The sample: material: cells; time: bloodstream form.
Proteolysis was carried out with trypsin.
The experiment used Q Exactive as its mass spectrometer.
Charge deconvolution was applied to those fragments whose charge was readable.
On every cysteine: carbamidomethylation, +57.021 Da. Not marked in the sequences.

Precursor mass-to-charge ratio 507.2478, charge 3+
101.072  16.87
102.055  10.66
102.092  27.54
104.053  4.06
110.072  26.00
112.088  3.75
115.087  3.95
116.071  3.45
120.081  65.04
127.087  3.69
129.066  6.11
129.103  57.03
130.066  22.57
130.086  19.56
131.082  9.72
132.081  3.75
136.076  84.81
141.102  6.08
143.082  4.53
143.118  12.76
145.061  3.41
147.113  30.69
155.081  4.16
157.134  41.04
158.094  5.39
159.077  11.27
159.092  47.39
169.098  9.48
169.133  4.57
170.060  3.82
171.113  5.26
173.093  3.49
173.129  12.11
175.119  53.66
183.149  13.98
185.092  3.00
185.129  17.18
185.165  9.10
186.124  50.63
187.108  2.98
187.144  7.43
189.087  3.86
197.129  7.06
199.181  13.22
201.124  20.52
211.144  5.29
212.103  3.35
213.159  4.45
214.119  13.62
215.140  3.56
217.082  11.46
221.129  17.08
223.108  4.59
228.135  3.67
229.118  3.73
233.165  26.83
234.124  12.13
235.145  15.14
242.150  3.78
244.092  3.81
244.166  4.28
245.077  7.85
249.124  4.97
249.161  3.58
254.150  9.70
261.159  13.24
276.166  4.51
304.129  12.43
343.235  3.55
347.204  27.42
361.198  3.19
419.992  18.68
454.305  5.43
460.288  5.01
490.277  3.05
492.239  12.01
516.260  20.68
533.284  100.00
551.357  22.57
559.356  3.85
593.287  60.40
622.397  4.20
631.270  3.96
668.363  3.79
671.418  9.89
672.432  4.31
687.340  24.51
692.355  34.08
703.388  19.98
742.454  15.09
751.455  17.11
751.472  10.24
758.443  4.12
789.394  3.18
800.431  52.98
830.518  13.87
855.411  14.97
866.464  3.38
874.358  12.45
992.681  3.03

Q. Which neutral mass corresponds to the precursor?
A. Using (m/z − 1.00728) × 3, the mass is 1518.722 Da.

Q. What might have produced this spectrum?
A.
  GSDKQDWGIWATR, 99%

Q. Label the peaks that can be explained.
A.
ion	m/z
y4	533.284
y1	175.119
imm W	159.092
y3	347.204
y4-NH3	516.260
y6	703.388
imm Q	101.072
y1-NH3	158.094
y2	276.166
b6	631.270
imm R-NH3	112.088
b2	145.061